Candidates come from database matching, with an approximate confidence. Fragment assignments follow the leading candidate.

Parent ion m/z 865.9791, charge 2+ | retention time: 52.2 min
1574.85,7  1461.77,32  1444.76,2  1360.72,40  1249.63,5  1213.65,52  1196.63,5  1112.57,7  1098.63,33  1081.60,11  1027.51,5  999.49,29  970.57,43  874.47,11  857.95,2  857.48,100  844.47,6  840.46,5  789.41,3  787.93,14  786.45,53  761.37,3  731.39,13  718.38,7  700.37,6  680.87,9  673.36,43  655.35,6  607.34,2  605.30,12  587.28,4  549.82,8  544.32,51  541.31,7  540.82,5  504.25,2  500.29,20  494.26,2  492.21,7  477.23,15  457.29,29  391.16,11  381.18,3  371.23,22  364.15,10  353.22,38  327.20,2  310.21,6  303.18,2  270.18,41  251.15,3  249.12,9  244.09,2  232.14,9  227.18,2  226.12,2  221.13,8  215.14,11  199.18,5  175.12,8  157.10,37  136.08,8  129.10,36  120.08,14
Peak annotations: imm(F) at 120.08 | a1 at 129.10 | b1 at 157.10 | y1 at 175.12 | internal LT at 215.14 | internal TF-CO at 221.13 | y2 at 232.14 | internal DQ at 244.09 | internal TF at 249.12 | b2 at 270.18 | b3-H2O at 353.22 | internal TFD at 364.15 | b3 at 371.23 | internal FDQ at 391.16 | y4 at 457.29 | internal LTFD at 477.23 | internal TFDQ at 492.21 | b4-H2O at 500.29 | internal FDQL at 504.25 | y10-H2O^2 at 540.82 | y10-NH3^2 at 541.31 | y5 at 544.32 | y10^2 at 549.82 | y11^2 at 607.34 | y6-H2O at 655.35 | y6 at 673.36 | y12^2 at 680.87 | y13^2 at 731.39 | y7 at 786.45 | y14^2 at 787.93 | y8-NH3 at 840.46 | y8 at 857.48 | b7 at 874.47 | y9 at 970.57 | y10-NH3 at 1081.60 | y10 at 1098.63 | y11-NH3 at 1196.63 | y11 at 1213.65 | y12 at 1360.72 | y13-NH3 at 1444.76 | y13 at 1461.77 | y14 at 1574.85
Peptide: [+43.0058]-ILTFDQLALESPKGR (good, 85%); else anything else (speculative, 15%)
Mods: carbamylation on the N-terminus | Formula: C77H127N21O24 | Calculated mass: 1729.9363 Da | Matched intensity: 88% | Protein: Large ribosomal subunit protein eL18 (Rpl18, P35980) | Order not shown by the fragments: P12-K13

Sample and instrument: The sample was sourced from Mus musculus. The study asks how the GPCR Gpr54, activated by kisspeptin-10 (Kp-10), controls Src kinase activity in osteoclasts. Gpr54 was immunoprecipitated from RAW264.7 macrophage lysates with or without 20 minutes of Kp-10 treatment, and co-precipitated proteins, especially phosphatases, were identified by label-free mass spectrometry. Anti-Gpr54 co-IP from RAW264.7 whole-cell lysates; on-bead urea/DTT/iodoacetamide, trypsin digestion; nanoLC C18 (15 cm MagicC18) 100 min acetonitrile gradient; Q Exactive data-dependent top-10 MS/MS; Proteome Discoverer label-free search. Sample conditions: strain: RAW264.7; material: macrophage cell line whole-cell lysate; time: 20 minutes; extract: anti-Gpr54 immunoprecipitation, on-bead tryptic digest. The digestion used trypsin. Instrument: Q Exactive, HCD.